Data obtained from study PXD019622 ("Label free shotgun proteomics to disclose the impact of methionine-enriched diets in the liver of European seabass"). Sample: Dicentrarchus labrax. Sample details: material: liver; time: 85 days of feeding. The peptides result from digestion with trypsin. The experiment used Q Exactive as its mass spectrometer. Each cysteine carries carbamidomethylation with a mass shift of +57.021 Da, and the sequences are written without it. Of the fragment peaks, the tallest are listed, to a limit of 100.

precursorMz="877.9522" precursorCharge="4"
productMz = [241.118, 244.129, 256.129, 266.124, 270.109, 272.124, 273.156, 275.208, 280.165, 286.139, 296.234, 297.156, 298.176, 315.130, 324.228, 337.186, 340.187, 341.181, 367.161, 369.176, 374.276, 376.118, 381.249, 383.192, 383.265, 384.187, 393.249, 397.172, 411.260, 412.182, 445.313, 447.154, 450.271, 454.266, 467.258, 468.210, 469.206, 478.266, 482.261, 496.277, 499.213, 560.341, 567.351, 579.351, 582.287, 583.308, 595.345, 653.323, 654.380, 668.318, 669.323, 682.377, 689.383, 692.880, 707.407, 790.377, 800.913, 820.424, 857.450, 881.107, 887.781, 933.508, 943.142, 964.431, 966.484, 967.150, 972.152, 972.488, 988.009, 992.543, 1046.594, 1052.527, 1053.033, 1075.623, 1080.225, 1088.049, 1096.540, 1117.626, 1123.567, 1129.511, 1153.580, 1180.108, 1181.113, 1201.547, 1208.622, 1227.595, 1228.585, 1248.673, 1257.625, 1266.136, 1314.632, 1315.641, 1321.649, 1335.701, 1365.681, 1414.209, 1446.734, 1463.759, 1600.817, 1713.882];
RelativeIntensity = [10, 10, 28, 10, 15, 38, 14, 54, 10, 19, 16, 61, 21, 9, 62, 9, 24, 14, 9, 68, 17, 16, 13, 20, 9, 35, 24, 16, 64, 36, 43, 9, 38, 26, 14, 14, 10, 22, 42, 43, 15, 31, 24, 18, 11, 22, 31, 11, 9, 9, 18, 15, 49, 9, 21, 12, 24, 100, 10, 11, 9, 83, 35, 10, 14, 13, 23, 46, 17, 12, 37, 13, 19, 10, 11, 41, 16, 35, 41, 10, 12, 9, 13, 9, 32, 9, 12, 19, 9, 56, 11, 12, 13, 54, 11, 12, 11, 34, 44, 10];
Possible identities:
* GDVPLISPAQN(+0.98)GLAAENFIHQSMAIIMEDAVKK (confident)
PTMs: deamidation on N11
Formula: C154H250N40O49S2
Precursor error: +1.6 ppm
Matched intensity: 74%
Organism: Dicentrarchus labrax
Marked peaks:
820.424 → y7
933.508 → y8
369.176 → b4
411.260 → PLIS internal
324.228 → PLI internal
297.156 → PAQ internal
1266.136 → y23²⁺
1335.701 → y12
275.208 → y2
689.383 → y6
972.488 → y27³⁺ M+1
1600.817 → y14
445.313 → y4
482.261 → b5
1123.567 → y20²⁺
1088.049 → y19²⁺
272.124 → b3
1046.594 → y9
412.182 → PAQN(+0.98) internal
1117.626 → y10
943.142 → y26³⁺
384.187 → SPAQ internal
1463.759 → y13
1208.622 → y22²⁺
560.341 → y5
595.345 → b6
256.129 → SPA internal
454.266 → a5
800.913 → y14²⁺
567.351 → a6
972.152 → y27³⁺
298.176 → ISP internal
286.139 → N(+0.98)GL internal
1053.033 → y18²⁺ M+1
1248.673 → y11
579.351 → PLISPA internal
374.276 → y3
988.009 → y17²⁺
376.118 → MED internal
682.377 → b7
341.181 → a4
467.258 → y8²⁺
1052.527 → y18²⁺
1321.649 → y24-NH3²⁺
1414.209 → y26²⁺
1365.681 → y25²⁺
1446.734 → y13-NH3
582.287 → PAQN(+0.98)GL internal
469.206 → PAQN(+0.98)G internal
280.165 → ISP-H2O internal
244.129 → a3
266.124 → HQ internal
857.450 → y15²⁺
447.154 → MEDA internal
654.380 → a7
315.130 → AQN(+0.98) internal
1257.625 → y23-NH3²⁺
1180.108 → y21²⁺